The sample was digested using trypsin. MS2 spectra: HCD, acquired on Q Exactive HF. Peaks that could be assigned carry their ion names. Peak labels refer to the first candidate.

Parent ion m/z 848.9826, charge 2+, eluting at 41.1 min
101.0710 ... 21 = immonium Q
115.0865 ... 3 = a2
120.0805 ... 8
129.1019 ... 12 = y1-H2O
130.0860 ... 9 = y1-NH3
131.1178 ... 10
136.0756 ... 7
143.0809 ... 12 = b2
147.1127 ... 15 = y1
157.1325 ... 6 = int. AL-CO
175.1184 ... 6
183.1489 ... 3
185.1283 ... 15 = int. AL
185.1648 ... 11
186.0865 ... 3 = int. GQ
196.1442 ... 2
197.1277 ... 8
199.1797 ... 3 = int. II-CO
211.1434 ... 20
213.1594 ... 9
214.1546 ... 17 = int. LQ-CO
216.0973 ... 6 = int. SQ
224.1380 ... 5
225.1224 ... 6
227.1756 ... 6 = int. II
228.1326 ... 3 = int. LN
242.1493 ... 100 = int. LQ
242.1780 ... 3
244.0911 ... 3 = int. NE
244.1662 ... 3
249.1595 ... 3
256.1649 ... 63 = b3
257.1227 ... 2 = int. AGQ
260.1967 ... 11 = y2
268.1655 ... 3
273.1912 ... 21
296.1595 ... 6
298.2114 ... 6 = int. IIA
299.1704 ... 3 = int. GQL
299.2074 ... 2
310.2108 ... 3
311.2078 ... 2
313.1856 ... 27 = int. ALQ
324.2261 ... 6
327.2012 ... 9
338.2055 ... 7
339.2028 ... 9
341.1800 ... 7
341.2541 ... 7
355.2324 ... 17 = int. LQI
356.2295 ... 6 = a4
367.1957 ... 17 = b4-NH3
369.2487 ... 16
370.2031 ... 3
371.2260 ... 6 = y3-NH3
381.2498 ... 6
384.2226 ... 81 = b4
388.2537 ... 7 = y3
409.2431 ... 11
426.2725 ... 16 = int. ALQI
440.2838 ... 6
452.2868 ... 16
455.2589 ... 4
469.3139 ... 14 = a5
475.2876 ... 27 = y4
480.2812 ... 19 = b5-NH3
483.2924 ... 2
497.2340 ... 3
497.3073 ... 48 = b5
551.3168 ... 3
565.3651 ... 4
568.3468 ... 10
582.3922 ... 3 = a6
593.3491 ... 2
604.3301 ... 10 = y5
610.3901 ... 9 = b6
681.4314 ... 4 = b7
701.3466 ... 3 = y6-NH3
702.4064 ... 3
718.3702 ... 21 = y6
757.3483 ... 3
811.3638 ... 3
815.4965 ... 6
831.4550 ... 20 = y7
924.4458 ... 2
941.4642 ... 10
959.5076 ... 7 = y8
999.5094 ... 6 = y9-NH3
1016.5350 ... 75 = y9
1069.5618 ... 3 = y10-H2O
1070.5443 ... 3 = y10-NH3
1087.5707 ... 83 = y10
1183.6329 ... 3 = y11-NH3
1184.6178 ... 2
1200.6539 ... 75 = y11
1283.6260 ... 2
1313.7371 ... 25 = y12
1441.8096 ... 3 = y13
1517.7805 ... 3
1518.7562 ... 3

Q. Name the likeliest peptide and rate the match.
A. AALQIIAGQLNESQIK [99%]

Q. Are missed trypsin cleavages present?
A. No missed cleavages.

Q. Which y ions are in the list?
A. y1, y2, y3, y4, y5, y6, y7, y8, y9, y10, y11, y12 and y13.